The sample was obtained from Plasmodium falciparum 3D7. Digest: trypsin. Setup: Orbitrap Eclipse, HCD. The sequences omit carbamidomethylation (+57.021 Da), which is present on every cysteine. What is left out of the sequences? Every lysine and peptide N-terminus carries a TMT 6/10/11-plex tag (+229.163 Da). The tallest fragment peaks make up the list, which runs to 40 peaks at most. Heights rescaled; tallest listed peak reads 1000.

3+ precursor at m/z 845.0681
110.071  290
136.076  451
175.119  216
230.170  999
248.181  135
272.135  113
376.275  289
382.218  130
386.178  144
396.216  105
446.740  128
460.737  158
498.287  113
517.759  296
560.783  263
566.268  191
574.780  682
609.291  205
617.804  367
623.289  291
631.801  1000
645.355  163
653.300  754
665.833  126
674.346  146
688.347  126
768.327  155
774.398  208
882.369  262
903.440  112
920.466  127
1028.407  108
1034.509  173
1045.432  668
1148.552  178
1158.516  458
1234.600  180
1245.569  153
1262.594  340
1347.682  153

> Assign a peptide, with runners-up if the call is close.
REFEENNNIIYNDSYNNR
How sure: confident, 99%

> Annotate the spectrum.
136.076 (immonium Y) | 175.119 (y1) | 230.170 (intact tag) | 272.135 (y2-NH3) | 386.178 (y3-NH3) | 396.216 (b4 2+) | 460.737 (b5 2+) | 498.287 (b2-NH3) | 517.759 (b6 2+) | 566.268 (y4) | 574.780 (b7 2+) | 623.289 (b8-NH3 2+) | 631.801 (b8 2+) | 645.355 (b3-NH3) | 653.300 (y5) | 688.347 (b9 2+) | 768.327 (y6) | 774.398 (b4-NH3) | 882.369 (y7) | 903.440 (b5-NH3) | 920.466 (b5) | 1028.407 (y8-NH3) | 1034.509 (b6) | 1045.432 (y8) | 1148.552 (b7) | 1158.516 (y9) | 1234.600 (a8) | 1245.569 (b8-NH3) | 1262.594 (b8)

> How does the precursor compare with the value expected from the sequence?
The error is -0.3 ppm relative to the theoretical m/z of 845.0684.